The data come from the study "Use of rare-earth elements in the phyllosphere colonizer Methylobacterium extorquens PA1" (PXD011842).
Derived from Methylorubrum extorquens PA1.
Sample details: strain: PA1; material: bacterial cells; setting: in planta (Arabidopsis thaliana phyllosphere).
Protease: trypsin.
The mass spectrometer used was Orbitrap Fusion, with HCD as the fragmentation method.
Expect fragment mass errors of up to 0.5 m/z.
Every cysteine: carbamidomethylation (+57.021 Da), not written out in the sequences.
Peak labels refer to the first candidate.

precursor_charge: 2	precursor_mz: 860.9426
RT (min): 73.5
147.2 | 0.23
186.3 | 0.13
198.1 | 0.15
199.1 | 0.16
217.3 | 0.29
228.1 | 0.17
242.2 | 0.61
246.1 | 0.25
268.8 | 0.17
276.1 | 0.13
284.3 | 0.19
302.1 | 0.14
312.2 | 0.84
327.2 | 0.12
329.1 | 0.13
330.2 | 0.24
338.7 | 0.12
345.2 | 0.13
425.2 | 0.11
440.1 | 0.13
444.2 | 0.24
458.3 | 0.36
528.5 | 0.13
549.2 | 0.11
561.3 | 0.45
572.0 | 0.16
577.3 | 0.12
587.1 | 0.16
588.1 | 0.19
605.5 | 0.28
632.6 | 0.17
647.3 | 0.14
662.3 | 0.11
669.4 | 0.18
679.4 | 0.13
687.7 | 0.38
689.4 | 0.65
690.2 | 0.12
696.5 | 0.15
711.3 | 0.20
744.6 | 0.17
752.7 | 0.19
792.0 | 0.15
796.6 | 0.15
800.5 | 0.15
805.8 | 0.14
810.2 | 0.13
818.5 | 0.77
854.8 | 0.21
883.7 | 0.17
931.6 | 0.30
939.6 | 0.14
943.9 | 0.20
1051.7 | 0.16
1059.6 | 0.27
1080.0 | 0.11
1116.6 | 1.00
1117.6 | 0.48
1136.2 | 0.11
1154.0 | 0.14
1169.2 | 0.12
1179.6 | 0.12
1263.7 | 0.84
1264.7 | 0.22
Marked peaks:
147.2	y1 +K
246.1	y2 +V
345.2	y3 +V
561.3	y5 +TD
689.4	y7 +GA
818.5	y8 +E
931.6	y9 +I
1059.6	y10 +Q
1116.6	y11 +G
1263.7	y12 +F
696.5	y13^2 +Q
330.2	b3 +DTI
458.3	b4 +Q
662.3	b6 +FG
800.5	y8-18
199.1	b2-18
312.2	b3-18
577.3	a5
632.6	y6 or y12^2
690.2	y7 13C
1117.6	y11 13C
1264.7	y12 13C
Assignment: DTIQFGQIEGATDVVK 0.99
Modified residues: none | Formula: C75H121N19O27 | Bond coverage: 11 of 15 | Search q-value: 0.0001 | Measured neutral mass: 1719.871 Da | Order not fixed by the main ion series: D1-I3, G10-A11, T12-D13